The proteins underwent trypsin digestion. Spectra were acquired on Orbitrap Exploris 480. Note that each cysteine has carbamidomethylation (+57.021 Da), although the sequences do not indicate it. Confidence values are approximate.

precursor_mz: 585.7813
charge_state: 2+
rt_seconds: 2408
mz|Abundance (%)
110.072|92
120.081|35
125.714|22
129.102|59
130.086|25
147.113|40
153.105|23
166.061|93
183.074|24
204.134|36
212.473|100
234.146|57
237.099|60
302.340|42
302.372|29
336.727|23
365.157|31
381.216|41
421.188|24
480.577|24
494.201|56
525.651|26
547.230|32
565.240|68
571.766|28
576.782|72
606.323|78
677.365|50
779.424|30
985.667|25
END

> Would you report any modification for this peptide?
Reportable modification: yes; formylation on the N-terminus.

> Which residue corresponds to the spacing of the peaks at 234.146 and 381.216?
gap=147.070; residue=phenylalanine (F); residue mass=147.068

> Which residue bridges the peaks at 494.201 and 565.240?
A residue mass of 71.037, that of alanine (A), matches the observed gap of 71.039.

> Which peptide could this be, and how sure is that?
(+27.99)-HAQEAPQFSK (confidence 0.90)

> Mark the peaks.
- y1+, 147.113
- y2+, 234.146
- y3+, 381.216
- y5+, 606.323
- y6+, 677.365
- b1+, 166.061
- b2+, 237.099
- b3+, 365.157
- b4+, 494.201
- b5+, 565.240
- y1-H2O+, 129.102
- y1-NH3+, 130.086
- b5-H2O+, 547.230
- precursor-H2O++, 576.782
- imm H, 110.072
- imm F, 120.081

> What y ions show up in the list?
y1, y2, y3, y5 and y6.

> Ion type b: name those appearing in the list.
b1, b2, b3, b4 and b5.

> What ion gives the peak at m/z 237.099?
m/z: 237.099 | Ion: b2+ | Description: the first 2 residues (HA), charge 1+